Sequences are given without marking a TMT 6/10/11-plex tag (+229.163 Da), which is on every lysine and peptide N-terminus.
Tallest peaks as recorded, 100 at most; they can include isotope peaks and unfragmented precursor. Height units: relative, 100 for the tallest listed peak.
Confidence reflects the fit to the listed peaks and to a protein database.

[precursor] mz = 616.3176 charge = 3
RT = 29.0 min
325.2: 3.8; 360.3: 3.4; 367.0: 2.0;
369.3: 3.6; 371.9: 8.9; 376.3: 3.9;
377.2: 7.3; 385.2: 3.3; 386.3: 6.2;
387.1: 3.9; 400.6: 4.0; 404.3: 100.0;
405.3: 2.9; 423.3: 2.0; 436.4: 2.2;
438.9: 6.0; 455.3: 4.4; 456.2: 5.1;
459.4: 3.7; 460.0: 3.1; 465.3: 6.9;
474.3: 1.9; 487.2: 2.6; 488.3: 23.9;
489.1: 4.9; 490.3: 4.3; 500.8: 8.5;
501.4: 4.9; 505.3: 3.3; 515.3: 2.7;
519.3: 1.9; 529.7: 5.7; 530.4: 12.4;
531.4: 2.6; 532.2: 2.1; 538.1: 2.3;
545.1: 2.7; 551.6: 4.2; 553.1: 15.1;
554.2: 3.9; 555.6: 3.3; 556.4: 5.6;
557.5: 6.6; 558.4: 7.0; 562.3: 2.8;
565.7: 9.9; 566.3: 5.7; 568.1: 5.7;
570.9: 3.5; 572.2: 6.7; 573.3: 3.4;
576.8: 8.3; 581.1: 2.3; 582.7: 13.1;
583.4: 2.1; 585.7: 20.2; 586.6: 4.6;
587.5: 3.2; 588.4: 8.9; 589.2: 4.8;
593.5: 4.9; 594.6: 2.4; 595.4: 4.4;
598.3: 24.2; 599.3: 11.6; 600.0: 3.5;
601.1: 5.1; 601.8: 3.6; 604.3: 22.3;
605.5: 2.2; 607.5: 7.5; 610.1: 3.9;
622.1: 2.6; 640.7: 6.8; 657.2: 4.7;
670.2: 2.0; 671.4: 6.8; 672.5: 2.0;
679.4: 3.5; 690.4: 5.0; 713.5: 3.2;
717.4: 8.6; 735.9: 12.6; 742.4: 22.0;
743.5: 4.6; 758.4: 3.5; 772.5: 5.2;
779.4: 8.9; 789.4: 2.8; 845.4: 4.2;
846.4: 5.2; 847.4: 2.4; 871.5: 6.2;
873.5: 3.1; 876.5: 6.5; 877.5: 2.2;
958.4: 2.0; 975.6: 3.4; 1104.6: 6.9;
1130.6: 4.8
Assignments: y3 +SDR (377.2); y4 +I (490.3); y5 +N (604.3); y6 +L (717.4); b3 +VDN (558.4); b4 +L (671.4); b5 +S (758.4); b6 +D (873.5); b9 +EGA (1130.6); b9^2 (565.7); b12^2 +LNI (735.9); b13^2 +S (779.4); b8^2 or a3 (530.4); b4 iso1 (672.5)
Proposed peptide: VDNLSDEGALNISDR
Confidence in the match: good, 90%
Not ruled out: none in contention
PTMs: only the fixed ones | Theoretical neutral mass: 1845.9271 Da | Mass error: +2.1 ppm | Intensity explained: 17% | Bond coverage: 9 of 14 | From protein: Protein transport protein Sec24A (SEC24A, O95486) | Residues: 949-963 | Protein's organism: Homo sapiens | Residues the ladder does not order: V1-N3, E7-A9, D14-R15

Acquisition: The sample analysed here came from Homo sapiens. Digestion of the proteins employed trypsin. MS2 spectra: CID, acquired on Orbitrap Fusion Lumos. Low-resolution MS/MS; allow 0.5 m/z on fragment masses.